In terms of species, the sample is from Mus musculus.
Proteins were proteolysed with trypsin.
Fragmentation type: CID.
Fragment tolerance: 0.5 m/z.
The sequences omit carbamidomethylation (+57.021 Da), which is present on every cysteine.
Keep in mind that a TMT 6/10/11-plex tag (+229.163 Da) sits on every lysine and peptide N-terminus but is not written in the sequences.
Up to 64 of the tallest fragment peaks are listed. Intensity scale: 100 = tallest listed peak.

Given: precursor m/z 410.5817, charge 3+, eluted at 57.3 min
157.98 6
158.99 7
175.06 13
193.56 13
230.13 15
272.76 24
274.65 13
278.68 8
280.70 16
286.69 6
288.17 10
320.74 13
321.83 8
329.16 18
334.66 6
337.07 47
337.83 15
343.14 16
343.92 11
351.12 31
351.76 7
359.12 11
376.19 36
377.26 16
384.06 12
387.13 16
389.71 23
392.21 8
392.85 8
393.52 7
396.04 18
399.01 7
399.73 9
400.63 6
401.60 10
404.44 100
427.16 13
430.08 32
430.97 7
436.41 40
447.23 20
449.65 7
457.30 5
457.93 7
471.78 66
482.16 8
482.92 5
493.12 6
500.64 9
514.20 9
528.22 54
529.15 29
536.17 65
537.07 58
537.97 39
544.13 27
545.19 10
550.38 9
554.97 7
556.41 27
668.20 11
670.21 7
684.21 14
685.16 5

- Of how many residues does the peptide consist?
  8 residues.

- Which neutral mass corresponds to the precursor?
  With 1.00728 as the proton mass, (m/z − 1.00728) × 3 = 1228.723 Da.

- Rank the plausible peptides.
    LWRDAALR	99%

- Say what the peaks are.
  157.98: y1-NH3
158.99: immonium W
175.06: y1
288.17: y2
343.14: b1 or b3(2+)
351.12: y6(2+)
359.12: y3
404.44: precursor-H2O(3+)
430.08: y4
430.97: y4 M+1
436.41: b5(2+)
471.78: b6(2+)
528.22: b7(2+)

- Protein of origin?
  Malignant fibrous histiocytoma-amplified sequence 1 homolog (Mfhas1, Q3V1N1), residues 14 to 21.

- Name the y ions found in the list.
  y1, y2, y3, y4 and y6.

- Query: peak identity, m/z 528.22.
  The peak at m/z 528.22 is the ion b7(2+), which here means the first 7 residues (LWRDAAL), charge 2+.

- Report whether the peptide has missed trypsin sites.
  1 found, after R3.